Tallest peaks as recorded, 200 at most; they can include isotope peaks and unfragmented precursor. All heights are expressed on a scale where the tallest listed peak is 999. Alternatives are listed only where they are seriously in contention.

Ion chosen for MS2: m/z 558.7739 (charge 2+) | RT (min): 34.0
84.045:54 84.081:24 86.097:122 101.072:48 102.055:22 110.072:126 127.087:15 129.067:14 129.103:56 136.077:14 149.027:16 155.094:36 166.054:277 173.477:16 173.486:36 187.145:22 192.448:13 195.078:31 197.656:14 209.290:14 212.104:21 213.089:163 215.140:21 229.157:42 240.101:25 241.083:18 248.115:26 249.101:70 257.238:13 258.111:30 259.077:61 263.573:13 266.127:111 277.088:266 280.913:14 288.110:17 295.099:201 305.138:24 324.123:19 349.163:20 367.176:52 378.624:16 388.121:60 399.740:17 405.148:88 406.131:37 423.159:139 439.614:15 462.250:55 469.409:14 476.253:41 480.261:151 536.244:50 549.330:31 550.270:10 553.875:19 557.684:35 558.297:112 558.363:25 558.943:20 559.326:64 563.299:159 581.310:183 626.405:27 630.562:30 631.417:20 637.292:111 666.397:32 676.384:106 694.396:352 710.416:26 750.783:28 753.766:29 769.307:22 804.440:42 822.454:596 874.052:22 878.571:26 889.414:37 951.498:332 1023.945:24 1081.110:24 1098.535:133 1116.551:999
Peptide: HQTITIQEM[Oxidation] (prob. 99%)
Chemical formula: C46H77N13O17S | Calculated monoisotopic mass: 1115.5281 Da | Mass error: +4.6 ppm | Share of listed intensity explained: 76% | Protein's organism: Homo sapiens | Neutral mass: 1115.533 Da | Stretches of unproven order: H1-Q2
Ion assignments:
1116.551  prec
822.454  b7
694.396  b6
951.498  b8
166.054  y1
277.088  y2-H2O
295.099  y2
581.310  b5
563.299  b5-H2O
480.261  b4
423.159  y3
110.072  H immonium
86.097  L/I immonium
266.127  b2
637.292  y5
676.384  b6-H2O
405.148  y3-H2O
249.101  b2-NH3
462.250  b4-H2O
84.045  E-H2O immonium
367.176  b3
536.244  y4
101.072  Q immonium
804.440  b7-H2O
476.253  b8++
406.131  y3-NH3
666.397  a6
258.111  int. QE
248.115  b2-H2O
240.101  int. QE-H2O
102.055  E immonium
187.145  int. TI-CO
215.140  int. TI
349.163  b3-H2O

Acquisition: The analysed material came from Homo sapiens. Conditions of this sample: run type: fraction series; strain: SK-N-MC expressing HLA-A*02:01; material: cells; health: Ewing sarcoma; treatment: untreated; extract: HLA class I peptides (bb7.2 immunoprecipitation); fraction: 7. A protease was not used on the sample before the peptides were measured. MS instrument: Orbitrap Fusion.